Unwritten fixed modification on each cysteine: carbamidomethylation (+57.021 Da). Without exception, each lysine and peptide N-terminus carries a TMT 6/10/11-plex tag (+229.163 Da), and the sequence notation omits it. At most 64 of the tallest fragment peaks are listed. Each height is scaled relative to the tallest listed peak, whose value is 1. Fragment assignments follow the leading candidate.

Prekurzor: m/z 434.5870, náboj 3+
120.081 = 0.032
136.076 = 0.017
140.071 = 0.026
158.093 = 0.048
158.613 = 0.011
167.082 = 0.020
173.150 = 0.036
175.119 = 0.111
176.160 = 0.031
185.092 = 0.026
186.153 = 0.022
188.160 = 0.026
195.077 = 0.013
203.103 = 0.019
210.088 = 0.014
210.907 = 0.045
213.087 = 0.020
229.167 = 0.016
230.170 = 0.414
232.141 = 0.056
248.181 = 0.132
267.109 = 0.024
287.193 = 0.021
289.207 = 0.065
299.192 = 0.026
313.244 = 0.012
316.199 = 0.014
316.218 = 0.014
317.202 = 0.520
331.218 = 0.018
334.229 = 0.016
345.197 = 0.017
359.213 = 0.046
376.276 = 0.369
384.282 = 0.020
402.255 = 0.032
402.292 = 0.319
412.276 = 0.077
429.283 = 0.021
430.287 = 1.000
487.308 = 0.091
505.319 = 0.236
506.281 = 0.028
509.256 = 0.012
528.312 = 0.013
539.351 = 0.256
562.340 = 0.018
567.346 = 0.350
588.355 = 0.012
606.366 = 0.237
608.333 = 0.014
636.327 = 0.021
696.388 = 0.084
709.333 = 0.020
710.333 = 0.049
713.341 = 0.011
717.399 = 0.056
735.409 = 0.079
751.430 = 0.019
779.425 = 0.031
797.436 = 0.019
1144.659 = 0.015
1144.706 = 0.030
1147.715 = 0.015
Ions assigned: 376.28: y1 +K | 505.32: y2 +E | 606.37: y3 +T | 735.41: y4 +E | 317.20: b1 +S | 430.29: b2 +L | 567.35: b3 +H | 696.39: b4 +E | 797.44: b5 +T | 487.31: y2-H2O | 588.36: y3-H2O | 717.40: y4-H2O | 412.28: b2-H2O | 779.43: b5-H2O | 289.21: a1 | 402.29: a2 | 539.35: a3 | 267.11: int. HE | 230.17: tag ion
Best candidate: SLHETEK
Reliability: 99%
PTMs: only the fixed ones | Monoisotopic mass: 1300.7393 Da | Mass error: -0.1 ppm | Share of listed intensity explained: 77% | Backbone bonds with an ion: 6 of 6 | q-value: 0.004 | Neutral mass: 1300.739 Da

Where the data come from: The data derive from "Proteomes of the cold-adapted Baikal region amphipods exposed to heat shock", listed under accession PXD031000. Whole animals (pooled for small species); reduction with TCEP, alkylation with IAA, trypsin digestion and TMT 10-plex labelling on SP3 beads; nano-UPLC C18 150-min gradient, chip-based ESI, Q Exactive HCD. The sample: organism: Eulimnogammarus cyaneus; material: whole body; mixed conditions: heat shock (24.6 °C, 24 h), control 6 °C before and after exposition, pooled reference. The digest was prepared with trypsin. The data come from Q Exactive. Charge deconvolution was applied to those fragments whose charge was readable.